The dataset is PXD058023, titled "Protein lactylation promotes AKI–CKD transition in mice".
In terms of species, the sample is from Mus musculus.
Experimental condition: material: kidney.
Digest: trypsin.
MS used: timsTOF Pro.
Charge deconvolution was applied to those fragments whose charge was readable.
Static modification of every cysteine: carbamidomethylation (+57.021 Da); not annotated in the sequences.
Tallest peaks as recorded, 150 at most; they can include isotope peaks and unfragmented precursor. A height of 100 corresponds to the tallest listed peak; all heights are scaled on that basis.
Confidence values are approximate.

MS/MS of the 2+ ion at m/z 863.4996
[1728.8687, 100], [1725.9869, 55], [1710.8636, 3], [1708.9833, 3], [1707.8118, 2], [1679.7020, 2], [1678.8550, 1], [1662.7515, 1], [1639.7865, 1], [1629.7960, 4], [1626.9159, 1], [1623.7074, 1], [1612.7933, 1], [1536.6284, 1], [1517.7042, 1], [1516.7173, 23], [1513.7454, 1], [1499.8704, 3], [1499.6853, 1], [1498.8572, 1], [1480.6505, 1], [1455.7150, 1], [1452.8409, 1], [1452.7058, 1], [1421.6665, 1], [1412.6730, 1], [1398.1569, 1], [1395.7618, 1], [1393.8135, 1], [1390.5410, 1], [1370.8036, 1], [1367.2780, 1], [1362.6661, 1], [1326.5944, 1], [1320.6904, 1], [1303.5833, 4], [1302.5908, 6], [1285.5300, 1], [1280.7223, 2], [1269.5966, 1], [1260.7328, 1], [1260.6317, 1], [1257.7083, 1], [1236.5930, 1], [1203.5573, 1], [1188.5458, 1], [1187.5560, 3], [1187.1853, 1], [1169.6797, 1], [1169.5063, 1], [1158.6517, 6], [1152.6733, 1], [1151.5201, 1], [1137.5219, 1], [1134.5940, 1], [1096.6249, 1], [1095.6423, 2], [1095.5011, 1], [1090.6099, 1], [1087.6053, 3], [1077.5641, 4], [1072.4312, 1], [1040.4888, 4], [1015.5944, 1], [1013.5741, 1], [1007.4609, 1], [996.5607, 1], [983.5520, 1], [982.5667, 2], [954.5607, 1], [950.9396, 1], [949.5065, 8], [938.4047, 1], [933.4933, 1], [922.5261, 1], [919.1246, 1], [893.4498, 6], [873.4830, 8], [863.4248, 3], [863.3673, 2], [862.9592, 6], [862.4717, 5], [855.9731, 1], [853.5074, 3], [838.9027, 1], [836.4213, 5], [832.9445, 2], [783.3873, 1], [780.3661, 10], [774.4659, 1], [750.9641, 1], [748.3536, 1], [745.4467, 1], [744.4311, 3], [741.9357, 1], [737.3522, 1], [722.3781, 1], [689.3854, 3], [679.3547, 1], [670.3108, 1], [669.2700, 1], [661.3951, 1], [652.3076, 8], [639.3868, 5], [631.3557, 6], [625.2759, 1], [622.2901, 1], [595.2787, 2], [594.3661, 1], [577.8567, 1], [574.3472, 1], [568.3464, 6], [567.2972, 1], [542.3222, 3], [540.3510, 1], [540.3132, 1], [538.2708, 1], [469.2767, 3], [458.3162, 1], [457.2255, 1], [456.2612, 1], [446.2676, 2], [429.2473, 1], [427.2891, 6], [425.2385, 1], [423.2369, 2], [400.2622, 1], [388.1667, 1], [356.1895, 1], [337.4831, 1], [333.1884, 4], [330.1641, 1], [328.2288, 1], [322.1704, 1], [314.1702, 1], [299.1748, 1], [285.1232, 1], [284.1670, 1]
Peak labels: y3 (333.1884), b3 (356.1895), y4-NH3 (429.2473), y4 (446.2676), b4 (469.2767), a5 (540.3510), b5 (568.3464), y6 (631.3557), b6 (639.3868), y7 (744.4311), b7 (853.5074), y8 (873.4830), a8 (954.5607), b8 (982.5667), y9 (1087.6053), b9 (1095.6423), b10 (1152.6733), y10 (1158.6517), y11 (1257.7083), b11 (1280.7223), y12 (1370.8036), b12 (1393.8135), y13 (1498.8572), y14 (1626.9159), parent (1725.9869)
Rank 1: VQQLVAK(hib)ELGQIGTR (0.90)
Intensity explained: 29%; Backbone bonds with an ion: 12 of 14; Measured neutral mass: 1724.985 Da